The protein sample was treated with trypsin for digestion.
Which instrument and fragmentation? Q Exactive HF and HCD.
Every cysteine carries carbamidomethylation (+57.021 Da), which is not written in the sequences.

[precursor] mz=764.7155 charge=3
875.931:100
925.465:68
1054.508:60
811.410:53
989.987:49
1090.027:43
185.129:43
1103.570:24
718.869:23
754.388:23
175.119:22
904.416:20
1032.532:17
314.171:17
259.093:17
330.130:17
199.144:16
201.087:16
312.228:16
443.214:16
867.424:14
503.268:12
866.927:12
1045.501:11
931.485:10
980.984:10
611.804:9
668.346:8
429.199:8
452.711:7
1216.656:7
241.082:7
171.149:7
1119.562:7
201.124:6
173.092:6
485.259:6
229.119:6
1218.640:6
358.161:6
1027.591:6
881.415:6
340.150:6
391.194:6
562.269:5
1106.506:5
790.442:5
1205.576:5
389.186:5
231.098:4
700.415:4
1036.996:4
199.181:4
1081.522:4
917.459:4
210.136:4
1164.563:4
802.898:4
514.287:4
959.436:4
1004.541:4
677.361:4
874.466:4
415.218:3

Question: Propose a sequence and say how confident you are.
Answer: IAEEVENATIVFVVCDRGDR (0.99)

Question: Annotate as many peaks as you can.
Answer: y15^2 = 875.931 | y16^2 = 925.465 | y18^2 = 1054.508 | y14^2 = 811.410 | y17^2 = 989.987 | y19^2 = 1090.027 | b2 = 185.129 | y12^2 = 718.869 | y13^2 = 754.388 | y1 = 175.119 | b3 = 314.171 | int. EE = 259.093 | int. AEE = 330.130 | int. VV = 199.144 | int. AE = 201.087 | b4 = 443.214 | y15-NH3^2 = 867.424 | y4 = 503.268 | y15-H2O^2 = 866.927 | y18-H2O^2 = 1045.501 | y17-H2O^2 = 980.984 | y10^2 = 611.804 | y11^2 = 668.346 | int. AEEV = 429.199 | int. EE-H2O = 241.082 | int. VV-CO = 171.149 | int. EV-CO = 201.124 | int. AT = 173.092 | y4-H2O = 485.259 | int. EV = 229.119 | int. EEV = 358.161 | int. EEV-H2O = 340.150 | y9^2 = 562.269 | y9-NH3 = 1106.506 | y10-NH3 = 1205.576 | int. EE-CO = 231.098 | y19-NH3^2 = 1081.522 | y14-NH3^2 = 802.898 | y8-NH3 = 959.436 | a4 = 415.218

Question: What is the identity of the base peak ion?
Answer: For m/z 875.931, the assignment is y15^2: the last 15 residues (ENATIVFVVCDRGDR), charge 2+.

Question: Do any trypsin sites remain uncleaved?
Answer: Cleavage did not occur after R17; the total is 1.

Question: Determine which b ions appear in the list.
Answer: b2, b3 and b4.

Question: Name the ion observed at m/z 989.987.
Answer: m/z 989.987 is assigned as y17^2, that is, the last 17 residues (EVENATIVFVVCDRGDR), charge 2+.